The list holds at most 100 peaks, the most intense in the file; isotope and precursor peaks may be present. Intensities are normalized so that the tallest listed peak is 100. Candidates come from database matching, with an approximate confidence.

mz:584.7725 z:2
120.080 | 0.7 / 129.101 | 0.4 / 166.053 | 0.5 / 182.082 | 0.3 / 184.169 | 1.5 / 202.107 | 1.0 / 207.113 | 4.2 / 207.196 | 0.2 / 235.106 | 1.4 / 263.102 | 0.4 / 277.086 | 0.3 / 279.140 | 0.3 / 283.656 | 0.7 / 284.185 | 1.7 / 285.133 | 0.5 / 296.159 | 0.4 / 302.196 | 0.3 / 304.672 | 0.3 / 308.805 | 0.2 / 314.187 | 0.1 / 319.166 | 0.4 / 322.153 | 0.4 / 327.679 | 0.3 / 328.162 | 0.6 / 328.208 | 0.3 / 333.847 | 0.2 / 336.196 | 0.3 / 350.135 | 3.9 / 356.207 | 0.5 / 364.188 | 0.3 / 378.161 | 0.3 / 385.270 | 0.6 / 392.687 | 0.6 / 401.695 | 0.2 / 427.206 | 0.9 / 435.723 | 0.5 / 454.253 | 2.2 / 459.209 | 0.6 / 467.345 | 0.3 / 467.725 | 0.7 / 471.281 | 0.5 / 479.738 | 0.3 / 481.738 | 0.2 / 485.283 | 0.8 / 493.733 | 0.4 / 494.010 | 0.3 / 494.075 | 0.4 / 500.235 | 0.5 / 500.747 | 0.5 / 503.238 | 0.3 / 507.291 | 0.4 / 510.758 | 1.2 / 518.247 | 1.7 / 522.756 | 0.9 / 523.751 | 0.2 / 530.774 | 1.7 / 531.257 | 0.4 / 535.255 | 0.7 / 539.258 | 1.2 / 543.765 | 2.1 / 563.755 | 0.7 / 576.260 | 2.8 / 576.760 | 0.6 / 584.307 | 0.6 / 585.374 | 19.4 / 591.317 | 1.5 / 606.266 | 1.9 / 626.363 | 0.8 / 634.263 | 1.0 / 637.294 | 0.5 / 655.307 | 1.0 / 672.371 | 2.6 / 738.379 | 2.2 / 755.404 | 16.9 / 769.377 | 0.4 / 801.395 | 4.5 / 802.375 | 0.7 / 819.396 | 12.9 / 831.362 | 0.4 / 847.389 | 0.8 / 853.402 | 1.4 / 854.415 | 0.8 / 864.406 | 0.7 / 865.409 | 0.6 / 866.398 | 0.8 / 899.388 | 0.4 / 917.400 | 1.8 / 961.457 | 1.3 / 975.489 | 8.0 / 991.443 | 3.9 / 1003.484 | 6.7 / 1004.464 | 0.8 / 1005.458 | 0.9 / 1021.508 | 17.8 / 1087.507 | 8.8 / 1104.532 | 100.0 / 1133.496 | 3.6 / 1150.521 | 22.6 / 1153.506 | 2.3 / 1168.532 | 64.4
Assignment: SFDFHGRRM(ox) - 0.90
Modifications: oxidation on M9; Formula: C50H73N17O14S; Calculated monoisotopic mass: 1167.5244 Da; Explained intensity: 37%; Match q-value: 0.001; From protein: Nucleoporin SEH1 (SEH1L, Q96EE3); Observed mass: 1167.530 Da; Order not shown by the fragments: S1-F2, F4-H5, G6-R7
Identified fragments:
120.080 → imm. F
166.053 → y(1)
207.113 → a(2)
235.106 → b(2)
322.153 → y(2)
328.162 → y(5)-17^2
350.135 → b(3)
401.695 → y(6)-17^2
459.209 → y(7)-17^2
467.725 → y(7)^2
471.281 → y(4)-64
493.733 → b(8)-17^2
518.247 → y(4)-17
576.260 → precursor-17^2
576.760 → precursor-17^2 13C
606.266 → a(5)
634.263 → b(5)
655.307 → y(5)-17
755.404 → y(6)-64
802.375 → y(6)-17
819.396 → y(6)
847.389 → b(7)
917.400 → y(7)-17
975.489 → a(8)
1003.484 → b(8)
1168.532 → precursor

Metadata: The sample material stems from Homo sapiens. Recorded for this sample: strain: C1R.B*35:01; material: B-lymphoblastoid cells; genotype: transfected with HLA-B*35:01; treatment: uninfected; extract: HLA class I peptides immunopurified with W6/32 antibody; fraction: pool 6. The peptides were analyzed without enzymatic digestion. Data acquired on Q Exactive.